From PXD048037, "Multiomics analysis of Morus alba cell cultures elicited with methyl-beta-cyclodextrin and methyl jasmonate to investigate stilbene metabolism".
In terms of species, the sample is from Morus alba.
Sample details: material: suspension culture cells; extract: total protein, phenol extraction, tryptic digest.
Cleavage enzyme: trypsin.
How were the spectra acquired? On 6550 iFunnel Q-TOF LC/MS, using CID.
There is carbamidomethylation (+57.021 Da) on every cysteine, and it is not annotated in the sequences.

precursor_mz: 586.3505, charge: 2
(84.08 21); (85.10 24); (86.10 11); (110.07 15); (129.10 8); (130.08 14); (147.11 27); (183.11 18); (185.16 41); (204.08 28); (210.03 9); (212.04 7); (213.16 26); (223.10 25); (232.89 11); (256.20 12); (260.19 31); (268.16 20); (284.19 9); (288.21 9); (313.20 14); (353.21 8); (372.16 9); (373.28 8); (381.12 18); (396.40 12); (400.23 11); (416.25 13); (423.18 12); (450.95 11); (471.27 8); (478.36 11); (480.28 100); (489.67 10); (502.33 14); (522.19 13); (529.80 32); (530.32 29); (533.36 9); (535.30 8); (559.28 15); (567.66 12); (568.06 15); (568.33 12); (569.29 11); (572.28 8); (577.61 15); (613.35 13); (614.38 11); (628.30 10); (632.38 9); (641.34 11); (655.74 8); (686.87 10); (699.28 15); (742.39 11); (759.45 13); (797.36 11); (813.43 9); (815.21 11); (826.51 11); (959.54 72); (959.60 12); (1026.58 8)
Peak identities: y1 = 147.11; y2 = 260.19; y3 = 373.28; y4 = 502.33; y6 = 759.45; y8 = 959.54; y8^2 = 480.28; y9^2 = 529.80; b2 = 213.16; y1-H2O = 129.10; y5-H2O = 613.35; y8-H2O^2 = 471.27; a2 = 185.16; a3 = 256.20; imm(K-NH3) = 84.08; imm(L/I) = 86.10
Peptide: LVAEKEELLK
P(correct): 99%
Close rivals: -
Modified residues: none | Formula: C53H94N12O17 | Calculated monoisotopic mass: 1170.6860 Da | Mass error: +0.4 ppm | Cleavages seen: 7 of 9 | Precursor neutral mass: 1170.686 Da | Order not shown by the fragments: A3-E4, K5-E6